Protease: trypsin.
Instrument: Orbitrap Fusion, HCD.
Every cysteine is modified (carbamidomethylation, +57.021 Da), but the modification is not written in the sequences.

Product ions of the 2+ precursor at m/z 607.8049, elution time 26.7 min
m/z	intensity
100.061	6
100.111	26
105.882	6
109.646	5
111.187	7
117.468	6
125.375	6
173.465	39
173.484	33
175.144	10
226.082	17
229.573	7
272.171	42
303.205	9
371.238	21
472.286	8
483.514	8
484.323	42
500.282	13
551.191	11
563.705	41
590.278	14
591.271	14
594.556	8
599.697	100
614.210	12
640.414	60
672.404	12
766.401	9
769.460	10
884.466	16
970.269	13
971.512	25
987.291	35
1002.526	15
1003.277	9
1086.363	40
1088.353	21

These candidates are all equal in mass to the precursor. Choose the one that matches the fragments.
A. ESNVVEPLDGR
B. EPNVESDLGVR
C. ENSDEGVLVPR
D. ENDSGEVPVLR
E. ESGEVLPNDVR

The answer is C. The b and y ions that match come to 1 for A, 0 for B, 7 for C, 3 for D and 0 for E.

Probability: 0.99
Peak labels:
| m/z | ion |
|---|---|
| 226.082 | b2-18 |
| 272.171 | y2 |
| 371.238 | y3 |
| 484.323 | y4 |
| 614.210 | b6-18 |
| 640.414 | y6 |
| 769.460 | y7 |
| 884.466 | y8 |
| 971.512 | y9 |